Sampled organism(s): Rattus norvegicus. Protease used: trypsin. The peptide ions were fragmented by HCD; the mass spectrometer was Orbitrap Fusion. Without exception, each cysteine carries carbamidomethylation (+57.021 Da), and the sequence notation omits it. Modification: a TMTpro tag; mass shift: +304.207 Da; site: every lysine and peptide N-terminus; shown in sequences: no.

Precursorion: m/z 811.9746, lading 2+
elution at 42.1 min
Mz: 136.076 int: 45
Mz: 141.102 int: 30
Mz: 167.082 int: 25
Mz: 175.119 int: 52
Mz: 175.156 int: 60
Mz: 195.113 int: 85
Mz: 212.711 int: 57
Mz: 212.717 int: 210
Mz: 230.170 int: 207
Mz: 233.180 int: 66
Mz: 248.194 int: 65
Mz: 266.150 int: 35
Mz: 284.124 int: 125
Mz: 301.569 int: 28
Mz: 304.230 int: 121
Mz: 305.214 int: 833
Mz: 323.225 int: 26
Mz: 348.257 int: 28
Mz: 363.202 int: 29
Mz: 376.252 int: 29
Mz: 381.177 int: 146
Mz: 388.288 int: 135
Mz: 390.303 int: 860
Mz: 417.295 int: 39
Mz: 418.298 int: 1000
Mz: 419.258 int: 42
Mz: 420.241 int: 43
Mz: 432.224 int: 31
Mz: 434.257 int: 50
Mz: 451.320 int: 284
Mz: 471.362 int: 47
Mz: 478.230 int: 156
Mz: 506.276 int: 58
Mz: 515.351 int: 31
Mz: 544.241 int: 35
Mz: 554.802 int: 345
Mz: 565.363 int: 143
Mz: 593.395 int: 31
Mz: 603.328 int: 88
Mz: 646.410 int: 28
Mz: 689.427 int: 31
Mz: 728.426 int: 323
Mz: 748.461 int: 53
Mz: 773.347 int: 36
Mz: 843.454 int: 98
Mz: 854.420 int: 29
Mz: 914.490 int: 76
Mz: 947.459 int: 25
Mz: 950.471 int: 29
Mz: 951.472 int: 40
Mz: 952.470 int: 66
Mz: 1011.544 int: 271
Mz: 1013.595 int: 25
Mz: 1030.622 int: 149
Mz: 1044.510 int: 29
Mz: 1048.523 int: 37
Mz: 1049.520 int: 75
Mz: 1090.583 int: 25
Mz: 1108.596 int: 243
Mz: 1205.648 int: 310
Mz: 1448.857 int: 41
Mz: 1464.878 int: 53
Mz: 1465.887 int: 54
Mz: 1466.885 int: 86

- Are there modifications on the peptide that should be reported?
  Modifications to report: none.

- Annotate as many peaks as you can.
  451.32	y(1) +K
565.36	y(2) +N
728.43	y(3) +Y
843.45	y(4) +D
914.49	y(5) +A
1011.54	y(6) +P
506.28	y(6)^2+
1108.60	y(7) +P
554.80	y(7)^2+
1205.65	y(8) +P
603.33	y(8)^2+
418.30	b(1) +L
515.35	b(2) +P
1090.58	y(7)-H2O
390.30	a(1)
195.11	internal PP
266.15	internal PPA
284.12	internal PAD
363.20	internal PPPA
381.18	internal PPAD
478.23	internal PPPAD
544.24	internal PPADY
136.08	immonium Y
305.21	intact tag

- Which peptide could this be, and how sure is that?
  * LPPPADYNK 0.99